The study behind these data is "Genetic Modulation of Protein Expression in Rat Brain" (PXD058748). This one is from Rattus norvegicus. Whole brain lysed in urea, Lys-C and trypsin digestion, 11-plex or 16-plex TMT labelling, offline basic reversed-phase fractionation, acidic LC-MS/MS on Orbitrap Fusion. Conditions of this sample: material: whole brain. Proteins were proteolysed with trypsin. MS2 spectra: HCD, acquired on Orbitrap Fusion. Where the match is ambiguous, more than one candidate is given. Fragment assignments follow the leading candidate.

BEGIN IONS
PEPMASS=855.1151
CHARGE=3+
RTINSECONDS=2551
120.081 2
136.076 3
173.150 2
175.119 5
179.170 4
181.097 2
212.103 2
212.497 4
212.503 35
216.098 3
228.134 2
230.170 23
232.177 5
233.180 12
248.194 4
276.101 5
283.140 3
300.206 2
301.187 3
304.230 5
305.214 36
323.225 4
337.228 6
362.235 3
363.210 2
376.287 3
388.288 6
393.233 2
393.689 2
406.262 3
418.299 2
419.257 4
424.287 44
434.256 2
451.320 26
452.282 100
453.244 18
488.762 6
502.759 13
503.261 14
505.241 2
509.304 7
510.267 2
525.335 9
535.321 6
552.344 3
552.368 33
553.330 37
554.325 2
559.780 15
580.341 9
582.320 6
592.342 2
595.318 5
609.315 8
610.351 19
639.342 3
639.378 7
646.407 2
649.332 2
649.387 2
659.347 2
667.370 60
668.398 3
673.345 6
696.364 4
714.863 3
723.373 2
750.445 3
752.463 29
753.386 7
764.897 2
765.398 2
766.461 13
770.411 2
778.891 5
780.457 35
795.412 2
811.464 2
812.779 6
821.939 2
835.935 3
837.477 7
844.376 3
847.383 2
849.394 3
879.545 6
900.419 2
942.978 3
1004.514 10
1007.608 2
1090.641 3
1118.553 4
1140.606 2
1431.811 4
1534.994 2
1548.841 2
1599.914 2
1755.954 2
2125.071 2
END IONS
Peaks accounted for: y1 451.32, y2 552.37, y4 766.46, y5 879.55, y6 1007.61, b1 362.24, b2 419.26, b3 582.32, b4 639.34, b5 696.36, b6 753.39, b7 900.42, y3-H2O 649.39, y7-CH4SO 1090.64, y10-CH4SO 1431.81, y11-H2O 1548.84, b9-CH4SO 1004.51, b10-CH4SO 1118.55, a3 554.33, Imm-Y 136.08, intact tag 305.21
Candidate sequences: {"[TMTpro]-GGYGGGM[Oxidation]PANVQM[Oxidation]QLVDTK[TMTpro]": "high, 90%"}
Elemental formula: C97[13C]14H181N25[15N]4O35S2 | Precursor mass error: +6.5 ppm | Explained intensity: 20% | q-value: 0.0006